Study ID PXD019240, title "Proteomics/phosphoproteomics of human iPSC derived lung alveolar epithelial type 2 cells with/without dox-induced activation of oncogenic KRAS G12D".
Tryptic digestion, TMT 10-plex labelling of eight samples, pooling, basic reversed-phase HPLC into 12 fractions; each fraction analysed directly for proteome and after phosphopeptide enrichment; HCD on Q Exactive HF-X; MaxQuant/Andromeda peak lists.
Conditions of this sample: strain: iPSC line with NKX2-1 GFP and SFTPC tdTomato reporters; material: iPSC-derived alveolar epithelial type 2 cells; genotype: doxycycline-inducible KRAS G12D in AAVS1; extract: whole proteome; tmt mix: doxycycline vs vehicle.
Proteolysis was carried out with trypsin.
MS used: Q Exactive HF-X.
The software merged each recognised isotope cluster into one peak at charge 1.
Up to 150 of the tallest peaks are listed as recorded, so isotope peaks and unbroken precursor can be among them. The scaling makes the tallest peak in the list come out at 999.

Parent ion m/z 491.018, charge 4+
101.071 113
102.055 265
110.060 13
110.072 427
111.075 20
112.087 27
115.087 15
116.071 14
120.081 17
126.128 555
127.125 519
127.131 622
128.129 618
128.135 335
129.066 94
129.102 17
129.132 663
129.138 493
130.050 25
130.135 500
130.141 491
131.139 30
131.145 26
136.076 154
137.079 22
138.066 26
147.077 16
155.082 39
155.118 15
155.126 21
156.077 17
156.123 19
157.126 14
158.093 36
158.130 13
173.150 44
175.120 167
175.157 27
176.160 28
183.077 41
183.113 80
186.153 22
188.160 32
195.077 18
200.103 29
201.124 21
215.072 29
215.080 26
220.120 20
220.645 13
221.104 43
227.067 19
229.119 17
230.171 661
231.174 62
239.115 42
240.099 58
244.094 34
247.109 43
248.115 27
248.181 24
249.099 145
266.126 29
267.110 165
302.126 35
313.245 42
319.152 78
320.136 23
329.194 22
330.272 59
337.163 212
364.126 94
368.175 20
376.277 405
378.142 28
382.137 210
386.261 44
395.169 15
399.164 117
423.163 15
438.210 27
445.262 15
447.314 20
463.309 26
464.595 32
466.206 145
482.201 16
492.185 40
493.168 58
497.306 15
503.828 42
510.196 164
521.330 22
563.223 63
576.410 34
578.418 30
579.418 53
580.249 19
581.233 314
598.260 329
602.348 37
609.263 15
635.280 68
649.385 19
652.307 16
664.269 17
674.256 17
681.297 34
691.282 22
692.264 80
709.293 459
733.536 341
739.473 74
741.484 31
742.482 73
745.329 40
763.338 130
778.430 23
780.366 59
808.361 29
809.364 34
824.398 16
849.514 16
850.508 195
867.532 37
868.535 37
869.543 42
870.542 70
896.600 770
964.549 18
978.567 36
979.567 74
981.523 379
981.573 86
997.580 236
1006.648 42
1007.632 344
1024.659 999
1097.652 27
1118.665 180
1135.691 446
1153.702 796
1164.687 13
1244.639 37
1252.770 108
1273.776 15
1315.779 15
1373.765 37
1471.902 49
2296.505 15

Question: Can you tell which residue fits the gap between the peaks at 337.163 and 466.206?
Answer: Gap: 129.043 | Match: glutamate (E) | Residue mass: 129.043

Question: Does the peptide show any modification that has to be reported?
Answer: Yes. Mods: a TMT 6/10/11-plex tag on K11 and a TMT 6/10/11-plex tag on K12.

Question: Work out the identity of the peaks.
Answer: y(1) +K[TMT6plex] = 376.277, y(2) +K[TMT6plex] = 733.536, y(3) +Y = 896.600, y(4) +Q = 1024.659, y(5) +E = 1153.702, y(6) +V = 1252.770, b(2) +AQ = 200.103, b(3) +H = 337.163, b(4) +E = 466.206, b(5) +D = 581.233, b(6) +Q = 709.293, b(7) +V = 808.361, y(4)-H2O = 1006.648, y(4)-NH3 = 1007.632, y(5)-H2O = 1135.691, b(2)-NH3 = 183.077, b(3)-H2O = 319.152, b(3)-NH3 = 320.136, b(5)-H2O = 563.223, b(6)-H2O = 691.282, b(6)-NH3 = 692.264, a(4) = 438.210, a(6) = 681.297, a(7) = 780.366, int(VE-CO) = 201.124, int(VE) = 229.119, int(HE-CO) = 239.115, int(DQ) = 244.094, int(HE-H2O) = 249.099, int(QH) = 266.126, int(HE) = 267.110, int(HED-H2O) = 364.126, int(HED) = 382.137, int(QHE) = 395.169, int(QHED) = 510.196, int(YK[TMT6plex]) = 521.330, int(QYK[TMT6plex]) = 649.385, int(EQYK[TMT6plex]) = 778.430, imm. Q = 101.071, imm. E = 102.055, imm. H = 110.072, imm. Y = 136.076, cleaved tag = 230.171, reporter ion = 126.128, reporter ion = 127.125, reporter ion = 127.131, reporter ion = 128.129, reporter ion = 128.135, reporter ion = 129.132, reporter ion = 129.138, reporter ion = 130.135, reporter ion = 130.141, reporter ion = 131.139, reporter ion = 131.145, imm. H M+1 = 111.075, imm. Y M+1 = 137.079, cleaved tag M+1 = 231.174

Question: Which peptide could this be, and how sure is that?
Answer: AQHEDQVEQYK[TMT6plex]K[TMT6plex]
Reliability: secure
Alternative assignments: none found